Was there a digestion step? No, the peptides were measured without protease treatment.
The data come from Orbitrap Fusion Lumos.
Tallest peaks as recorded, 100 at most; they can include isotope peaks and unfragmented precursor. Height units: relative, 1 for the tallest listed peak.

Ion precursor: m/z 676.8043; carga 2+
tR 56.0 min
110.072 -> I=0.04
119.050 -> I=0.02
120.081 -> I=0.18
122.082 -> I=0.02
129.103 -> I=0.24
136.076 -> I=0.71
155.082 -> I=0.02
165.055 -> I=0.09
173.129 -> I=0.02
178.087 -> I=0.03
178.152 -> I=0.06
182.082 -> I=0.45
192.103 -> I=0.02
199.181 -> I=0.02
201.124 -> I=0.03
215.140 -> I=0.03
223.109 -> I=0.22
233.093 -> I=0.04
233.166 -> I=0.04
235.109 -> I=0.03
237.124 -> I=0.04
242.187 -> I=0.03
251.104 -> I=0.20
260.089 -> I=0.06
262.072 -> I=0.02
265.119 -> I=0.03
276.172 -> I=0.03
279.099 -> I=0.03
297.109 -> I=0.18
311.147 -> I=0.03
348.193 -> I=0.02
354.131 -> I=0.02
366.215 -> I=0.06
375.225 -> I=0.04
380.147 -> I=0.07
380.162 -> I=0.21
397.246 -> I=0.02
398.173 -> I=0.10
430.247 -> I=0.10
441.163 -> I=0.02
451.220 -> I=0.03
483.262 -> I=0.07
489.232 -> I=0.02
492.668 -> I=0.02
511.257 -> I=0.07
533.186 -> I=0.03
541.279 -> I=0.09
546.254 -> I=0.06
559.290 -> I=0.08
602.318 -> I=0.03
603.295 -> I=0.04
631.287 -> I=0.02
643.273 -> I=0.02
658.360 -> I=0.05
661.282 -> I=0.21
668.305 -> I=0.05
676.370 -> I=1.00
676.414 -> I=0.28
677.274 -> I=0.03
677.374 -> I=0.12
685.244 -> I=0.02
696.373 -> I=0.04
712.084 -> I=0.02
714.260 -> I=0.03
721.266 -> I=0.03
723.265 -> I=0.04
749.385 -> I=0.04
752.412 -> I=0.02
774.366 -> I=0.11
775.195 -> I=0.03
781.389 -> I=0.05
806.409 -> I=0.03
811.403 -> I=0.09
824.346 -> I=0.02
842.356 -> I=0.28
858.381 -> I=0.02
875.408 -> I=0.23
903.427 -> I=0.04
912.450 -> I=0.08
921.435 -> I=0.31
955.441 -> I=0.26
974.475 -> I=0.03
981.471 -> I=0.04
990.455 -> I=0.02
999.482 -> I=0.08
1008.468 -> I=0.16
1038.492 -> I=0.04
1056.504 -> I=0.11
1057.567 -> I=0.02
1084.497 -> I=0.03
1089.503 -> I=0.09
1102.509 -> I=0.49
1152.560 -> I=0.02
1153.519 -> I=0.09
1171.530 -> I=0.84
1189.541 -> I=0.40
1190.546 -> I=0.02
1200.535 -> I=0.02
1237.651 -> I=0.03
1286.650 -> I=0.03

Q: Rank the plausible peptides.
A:
- YSFIKGDTSGDY	99%

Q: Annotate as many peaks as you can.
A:
immonium F: 120.081
immonium Y: 136.076
y1: 182.082
a2: 223.109
b2-H2O: 233.093
int. SF: 235.109
int. IK: 242.187
b2: 251.104
int. SGD: 260.089
y2-H2O: 279.099
y2: 297.109
int. SFI: 348.193
y3: 354.131
b3-H2O: 380.162
b3: 398.173
y4: 441.163
a4: 483.262
b4: 511.257
b6: 696.373
y7: 714.260
b7: 811.403
y8-H2O: 824.346
y8: 842.356
b8: 912.450
y9: 955.441
b9-H2O: 981.471
b9: 999.482
b10-H2O: 1038.492
b10: 1056.504
y10-H2O: 1084.497
y10: 1102.509
b11-H2O: 1153.519
b11: 1171.530
y11: 1189.541
y11 iso1: 1190.546